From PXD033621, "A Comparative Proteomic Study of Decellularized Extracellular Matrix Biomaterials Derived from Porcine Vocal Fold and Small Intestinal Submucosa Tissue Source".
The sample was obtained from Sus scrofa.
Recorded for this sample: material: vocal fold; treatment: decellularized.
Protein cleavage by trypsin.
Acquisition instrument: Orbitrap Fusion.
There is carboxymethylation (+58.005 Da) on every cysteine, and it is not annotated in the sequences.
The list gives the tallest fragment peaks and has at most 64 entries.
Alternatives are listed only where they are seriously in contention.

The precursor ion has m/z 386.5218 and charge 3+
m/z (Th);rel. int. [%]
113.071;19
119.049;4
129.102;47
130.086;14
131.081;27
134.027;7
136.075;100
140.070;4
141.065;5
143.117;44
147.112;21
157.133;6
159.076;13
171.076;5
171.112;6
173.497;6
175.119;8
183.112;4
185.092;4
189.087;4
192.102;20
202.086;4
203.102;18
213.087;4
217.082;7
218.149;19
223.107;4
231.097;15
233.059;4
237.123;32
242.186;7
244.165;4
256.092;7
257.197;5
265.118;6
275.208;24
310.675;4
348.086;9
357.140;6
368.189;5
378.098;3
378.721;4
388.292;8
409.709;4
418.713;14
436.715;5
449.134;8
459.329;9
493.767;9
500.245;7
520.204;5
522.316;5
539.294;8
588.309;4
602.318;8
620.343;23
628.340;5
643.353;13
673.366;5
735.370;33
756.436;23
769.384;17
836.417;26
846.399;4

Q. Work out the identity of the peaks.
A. 147.112 y1 +K; 275.208 y2 +K; 388.292 y3 +I; 459.329 y4 +A; 620.343 y5 +C; 310.675 y5^2+; 735.370 y6 +D; 368.189 y6^2+; 836.417 y7 +T; 418.713 y7^2+; 500.245 y8^2+ +Y; 159.076 b2 +GT; 129.102 y1-H2O; 130.086 y1-NH3; 257.197 y2-H2O; 409.709 y7-H2O^2+; 141.065 b2-H2O; 520.204 b5-H2O; 131.081 a2; 189.087 int. TD-CO; 217.082 int. TD; 233.059 int. CA; 237.123 int. TY-CO; 242.186 int. IK; 265.118 int. TY; 348.086 int. DCA; 378.098 int. TDC; 449.134 int. TDCA; 136.075 imm(Y)

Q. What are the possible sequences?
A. GTYTDCAIKK (prob. 99%)

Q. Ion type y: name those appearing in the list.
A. y1, y2, y3, y4, y5, y6, y7 and y8.

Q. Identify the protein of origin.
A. Collagen alpha-1(VI) chain (A0A480QX91), residues 126 to 135; the same sequence is also encoded elsewhere (other genes: 5).

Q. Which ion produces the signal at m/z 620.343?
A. The peak at m/z 620.343 is the ion y5, which here means the last 5 residues (CAIKK), charge 1+.